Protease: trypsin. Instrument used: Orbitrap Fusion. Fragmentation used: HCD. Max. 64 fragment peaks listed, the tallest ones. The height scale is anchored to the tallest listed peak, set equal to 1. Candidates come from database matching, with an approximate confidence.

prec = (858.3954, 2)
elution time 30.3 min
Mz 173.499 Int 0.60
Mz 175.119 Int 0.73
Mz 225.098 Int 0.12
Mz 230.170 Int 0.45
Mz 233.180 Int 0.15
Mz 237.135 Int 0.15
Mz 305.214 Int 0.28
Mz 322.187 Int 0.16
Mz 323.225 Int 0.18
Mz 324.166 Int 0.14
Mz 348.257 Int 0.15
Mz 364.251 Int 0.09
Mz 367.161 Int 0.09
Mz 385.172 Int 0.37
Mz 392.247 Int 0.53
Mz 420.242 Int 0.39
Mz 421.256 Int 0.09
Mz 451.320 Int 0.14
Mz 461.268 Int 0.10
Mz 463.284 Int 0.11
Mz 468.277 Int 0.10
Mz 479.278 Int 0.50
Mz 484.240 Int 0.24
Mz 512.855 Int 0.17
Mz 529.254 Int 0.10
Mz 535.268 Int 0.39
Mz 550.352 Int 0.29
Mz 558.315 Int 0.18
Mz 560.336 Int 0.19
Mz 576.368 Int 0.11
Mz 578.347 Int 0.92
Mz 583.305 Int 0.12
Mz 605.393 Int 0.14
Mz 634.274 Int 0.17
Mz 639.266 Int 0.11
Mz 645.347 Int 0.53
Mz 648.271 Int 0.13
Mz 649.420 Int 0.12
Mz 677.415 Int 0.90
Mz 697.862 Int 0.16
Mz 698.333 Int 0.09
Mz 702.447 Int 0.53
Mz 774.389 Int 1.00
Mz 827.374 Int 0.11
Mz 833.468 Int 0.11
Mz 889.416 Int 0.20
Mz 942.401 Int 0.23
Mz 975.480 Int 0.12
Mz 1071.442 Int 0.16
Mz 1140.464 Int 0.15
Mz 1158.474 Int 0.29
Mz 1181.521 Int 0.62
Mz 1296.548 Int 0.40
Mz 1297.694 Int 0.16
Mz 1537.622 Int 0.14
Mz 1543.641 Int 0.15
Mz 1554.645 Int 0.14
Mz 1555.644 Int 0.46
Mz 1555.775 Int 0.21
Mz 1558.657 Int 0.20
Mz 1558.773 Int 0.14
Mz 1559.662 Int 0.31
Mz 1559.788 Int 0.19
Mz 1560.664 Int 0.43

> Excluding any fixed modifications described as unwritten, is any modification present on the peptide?
Yes. What should be reported: a TMTpro tag on the N-terminus.

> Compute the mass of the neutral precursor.
Mass (neutral) 1714.776 Da, computed as (m/z − 1.00728) × 2.

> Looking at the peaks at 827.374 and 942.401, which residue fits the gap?
The residue mass of aspartate (D) is 115.027, which matches the gap of 115.027.

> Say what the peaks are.
- 175.119: y1+
- 322.187: y2+
- 421.256: y3+
- 558.315: y4+
- 645.347: y5+
- 774.389: y6+
- 889.416: y7+
- 1181.521: y9+
- 1296.548: y10+
- 420.242: b1+
- 535.268: b2+
- 698.333: b3+
- 827.374: b4+
- 942.401: b5+
- 1071.442: b6+
- 1158.474: b7+
- 648.271: b8++
- 1140.464: b7-H2O+
- 639.266: b8-H2O++
- 392.247: a1+
- 324.166: internal SHV
- 305.214: whole tag

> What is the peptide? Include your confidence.
(tmtpro)-DDYEDESHVFR [0.99]

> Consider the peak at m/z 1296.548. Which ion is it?
The annotation at m/z 1296.548 is y10+, which stands for the last 10 residues (DYEDESHVFR), charge 1+.

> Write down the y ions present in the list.
y1, y2, y3, y4, y5, y6, y7, y9 and y10.

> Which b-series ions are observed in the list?
b1, b2, b3, b4, b5, b6, b7 and b8.

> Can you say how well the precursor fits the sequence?
The theoretical value, m/z 858.3952, yields a relative error of +0.2 ppm.